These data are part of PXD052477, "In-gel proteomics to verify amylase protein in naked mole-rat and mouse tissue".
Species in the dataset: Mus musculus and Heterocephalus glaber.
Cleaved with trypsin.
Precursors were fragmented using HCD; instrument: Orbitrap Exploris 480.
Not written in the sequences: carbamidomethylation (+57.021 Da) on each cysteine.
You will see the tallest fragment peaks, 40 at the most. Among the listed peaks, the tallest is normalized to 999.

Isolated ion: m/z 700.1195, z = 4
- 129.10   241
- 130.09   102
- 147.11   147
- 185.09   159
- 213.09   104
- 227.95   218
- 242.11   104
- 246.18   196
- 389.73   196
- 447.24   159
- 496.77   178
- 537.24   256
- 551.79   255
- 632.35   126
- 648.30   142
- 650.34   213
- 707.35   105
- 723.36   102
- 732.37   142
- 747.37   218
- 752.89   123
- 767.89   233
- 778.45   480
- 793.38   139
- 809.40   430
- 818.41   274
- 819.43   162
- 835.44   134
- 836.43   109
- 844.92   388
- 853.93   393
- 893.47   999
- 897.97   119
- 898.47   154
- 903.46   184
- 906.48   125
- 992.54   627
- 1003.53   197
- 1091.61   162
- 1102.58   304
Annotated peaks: 147.11 y(1); 246.18 y(2); 778.45 y(7); 389.73 y(7)++; 893.47 y(8); 447.24 y(8)++; 992.54 y(9); 496.77 y(9)++; 1091.61 y(10); 632.35 y(12)++; 897.97 y(17)++; 185.09 b(2); 242.11 b(3); 537.24 b(6); 707.35 b(8); 835.44 b(9); 1003.53 b(11); 732.37 b(15)++; 767.89 b(16)++; 818.41 b(17)++; 853.93 b(18)++; 903.46 b(19)++; 129.10 y(1)-H2O; 130.09 y(1)-NH3; 723.36 b(15)-H2O++; 809.40 b(17)-H2O++; 844.92 b(18)-H2O++; 213.09 internal-PD; 898.47 y(17)++ iso1
Assignment: (ac)-AAGSAHIGKPAPDFTATAVVDGAFKEVK [99%]
PTMs: acetylation on the N-terminus | Monoisotopic mass: 2796.4446 Da | Precursor mass error: +1.5 ppm | Explained intensity: 78% | Observed mass: 2796.449 Da